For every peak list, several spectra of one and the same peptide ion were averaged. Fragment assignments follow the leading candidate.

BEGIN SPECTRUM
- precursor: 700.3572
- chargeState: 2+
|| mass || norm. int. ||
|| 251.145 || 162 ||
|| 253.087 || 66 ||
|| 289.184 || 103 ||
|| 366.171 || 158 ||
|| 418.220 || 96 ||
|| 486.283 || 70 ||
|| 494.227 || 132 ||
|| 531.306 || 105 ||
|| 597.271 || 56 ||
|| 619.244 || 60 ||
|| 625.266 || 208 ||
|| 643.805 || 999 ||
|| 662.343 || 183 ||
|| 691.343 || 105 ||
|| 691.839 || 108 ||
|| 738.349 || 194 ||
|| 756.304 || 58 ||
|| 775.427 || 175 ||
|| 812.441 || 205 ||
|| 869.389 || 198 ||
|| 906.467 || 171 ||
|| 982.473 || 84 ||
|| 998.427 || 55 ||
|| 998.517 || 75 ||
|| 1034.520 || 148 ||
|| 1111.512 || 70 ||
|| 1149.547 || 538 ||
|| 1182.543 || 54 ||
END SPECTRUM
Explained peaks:
mz,ion
251.15,b2
253.09,internal HD
289.18,y3
366.17,b3
418.22,y4
494.23,b4
531.31,y5
597.27,a5
625.27,b5
643.81,y11²⁺
662.34,y6
691.34,p-H2O²⁺
691.84,p-NH3²⁺
738.35,b6
775.43,y7
869.39,b7
906.47,y8
982.47,b8
1034.52,y9
1111.51,b9
1149.55,y10
1182.54,b10
Interpretation: IHDQMIMLEAAK (prob. 99%)
PTMs: none; Molecular formula: C60H102N16O18S2; Matched intensity: 89%

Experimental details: Species of origin: Zea mays. The fragments were produced by CID.